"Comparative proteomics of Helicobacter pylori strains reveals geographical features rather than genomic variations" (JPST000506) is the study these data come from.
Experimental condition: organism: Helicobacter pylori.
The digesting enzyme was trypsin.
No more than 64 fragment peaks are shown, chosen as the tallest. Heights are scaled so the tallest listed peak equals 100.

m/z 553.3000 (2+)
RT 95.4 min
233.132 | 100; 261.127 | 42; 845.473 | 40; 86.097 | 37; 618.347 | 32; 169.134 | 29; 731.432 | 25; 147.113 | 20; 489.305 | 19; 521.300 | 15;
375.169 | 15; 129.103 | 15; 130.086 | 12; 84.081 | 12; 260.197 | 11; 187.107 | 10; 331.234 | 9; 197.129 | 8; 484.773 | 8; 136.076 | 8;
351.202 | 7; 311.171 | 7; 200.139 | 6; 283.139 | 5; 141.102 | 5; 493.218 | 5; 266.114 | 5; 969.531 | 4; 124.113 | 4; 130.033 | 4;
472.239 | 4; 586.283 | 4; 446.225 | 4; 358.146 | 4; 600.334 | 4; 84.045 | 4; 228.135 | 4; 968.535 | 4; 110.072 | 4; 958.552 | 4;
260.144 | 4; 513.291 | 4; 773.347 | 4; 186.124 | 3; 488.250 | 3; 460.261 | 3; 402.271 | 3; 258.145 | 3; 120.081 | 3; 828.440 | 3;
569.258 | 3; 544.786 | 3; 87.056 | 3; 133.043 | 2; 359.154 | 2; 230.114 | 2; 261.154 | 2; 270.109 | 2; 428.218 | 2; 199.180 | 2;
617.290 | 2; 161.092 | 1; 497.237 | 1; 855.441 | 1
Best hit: M[+15.9949]LNIESAALK
Certainty: low
Alternative assignments: M[+15.9949]INIESAALK - low
I/L variants: identical fragment masses.
Neutral mass: 1104.585 Da
Annotation (best match): y1 (147.113), y2 (260.197), y3 (331.234), y4 (402.271), y5 (489.305), y6 (618.347), y7 (731.432), y8 (845.473), y9 (958.552), b2 (261.127), b3 (375.169), b4 (488.250), b5 (617.290), y1-H2O (129.103), y1-NH3 (130.086), y6-H2O (600.334), y8-NH3 (828.440), b2-CH4SO (197.129), b3-CH4SO (311.171), b3-NH3 (358.146), a2 (233.132), a4 (460.261), prec-CH4SO²⁺ (521.300), prec-NH3²⁺ (544.786), int. LN-CO (200.139), int. LN (228.135), int. SAA (230.114), int. ESAA (359.154), imm(E-H2O) (84.045), imm(K-NH3) (84.081), imm(L/I) (86.097), imm(N) (87.056)